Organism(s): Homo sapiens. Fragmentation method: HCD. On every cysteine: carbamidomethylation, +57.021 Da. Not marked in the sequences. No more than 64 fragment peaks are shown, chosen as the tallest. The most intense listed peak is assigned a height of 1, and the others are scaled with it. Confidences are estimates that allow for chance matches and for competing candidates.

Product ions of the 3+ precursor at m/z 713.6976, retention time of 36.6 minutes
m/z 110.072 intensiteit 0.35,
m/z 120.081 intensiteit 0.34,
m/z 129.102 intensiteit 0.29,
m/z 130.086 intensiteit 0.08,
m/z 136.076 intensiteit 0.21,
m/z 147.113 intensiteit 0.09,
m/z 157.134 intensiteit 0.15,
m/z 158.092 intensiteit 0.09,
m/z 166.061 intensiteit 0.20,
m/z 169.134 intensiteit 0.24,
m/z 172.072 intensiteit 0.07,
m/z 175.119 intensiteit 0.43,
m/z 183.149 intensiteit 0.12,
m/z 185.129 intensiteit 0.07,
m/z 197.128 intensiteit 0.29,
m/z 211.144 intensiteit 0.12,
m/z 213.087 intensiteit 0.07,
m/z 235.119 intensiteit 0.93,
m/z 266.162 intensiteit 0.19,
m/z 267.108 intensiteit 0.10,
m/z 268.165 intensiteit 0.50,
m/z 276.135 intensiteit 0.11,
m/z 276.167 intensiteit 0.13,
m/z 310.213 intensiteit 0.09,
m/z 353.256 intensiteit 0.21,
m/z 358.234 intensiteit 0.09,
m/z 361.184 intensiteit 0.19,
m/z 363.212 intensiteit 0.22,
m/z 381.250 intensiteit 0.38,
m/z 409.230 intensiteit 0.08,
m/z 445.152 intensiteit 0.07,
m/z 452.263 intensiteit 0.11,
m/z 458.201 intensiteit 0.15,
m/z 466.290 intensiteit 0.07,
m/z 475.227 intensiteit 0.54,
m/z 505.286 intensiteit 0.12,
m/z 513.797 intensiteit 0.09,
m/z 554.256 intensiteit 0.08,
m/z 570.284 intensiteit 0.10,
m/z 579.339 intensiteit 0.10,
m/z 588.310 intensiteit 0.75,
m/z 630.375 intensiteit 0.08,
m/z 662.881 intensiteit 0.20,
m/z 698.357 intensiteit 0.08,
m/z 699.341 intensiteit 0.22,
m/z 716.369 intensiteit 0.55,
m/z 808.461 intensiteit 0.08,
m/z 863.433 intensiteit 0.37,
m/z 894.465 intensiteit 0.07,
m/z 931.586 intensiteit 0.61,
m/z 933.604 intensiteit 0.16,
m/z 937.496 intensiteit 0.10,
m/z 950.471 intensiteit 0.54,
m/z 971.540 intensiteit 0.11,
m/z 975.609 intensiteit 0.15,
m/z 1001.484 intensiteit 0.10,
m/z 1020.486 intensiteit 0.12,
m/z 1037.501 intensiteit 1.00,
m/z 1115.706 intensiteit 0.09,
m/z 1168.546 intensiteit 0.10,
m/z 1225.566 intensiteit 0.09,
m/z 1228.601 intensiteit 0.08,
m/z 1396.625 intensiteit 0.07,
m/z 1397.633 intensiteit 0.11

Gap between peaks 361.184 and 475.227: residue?
Gap 114.043: asparagine (N), residue mass 114.043.

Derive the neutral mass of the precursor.
Evaluating 3 × (m/z − 1.00728) gives 2138.071 Da.

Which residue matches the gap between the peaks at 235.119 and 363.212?
A gap of 128.093 fits lysine (K), residue mass 128.095.

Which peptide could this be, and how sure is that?
* PHKPVALGNGMSSFQLNGER, probability 99%

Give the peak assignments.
[(110.07, "immonium H"), (120.08, "immonium F"), (157.13, "internal-AL-CO"), (158.09, "y1-NH3"), (169.13, "internal-PV-CO"), (172.07, "internal-GN"), (175.12, "y1"), (185.13, "internal-AL"), (197.13, "internal-PV"), (235.12, "b2"), (266.16, "internal-HK"), (268.17, "internal-PVA"), (276.14, "internal-FQ"), (361.18, "y3"), (363.21, "b3"), (381.25, "internal-PVAL"), (458.20, "y4-NH3"), (475.23, "y4"), (588.31, "y5"), (630.38, "b6"), (698.36, "y6-H2O"), (699.34, "y6-NH3"), (716.37, "y6"), (863.43, "y7"), (950.47, "y8"), (971.54, "b10"), (1037.50, "y9"), (1168.55, "y10"), (1225.57, "y11"), (1396.63, "y13"), (1397.63, "y13 isotope")]

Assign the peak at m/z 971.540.
The ion observed at m/z 971.540 is b10. It represents the first 10 residues (PHKPVALGNG), charge 1+.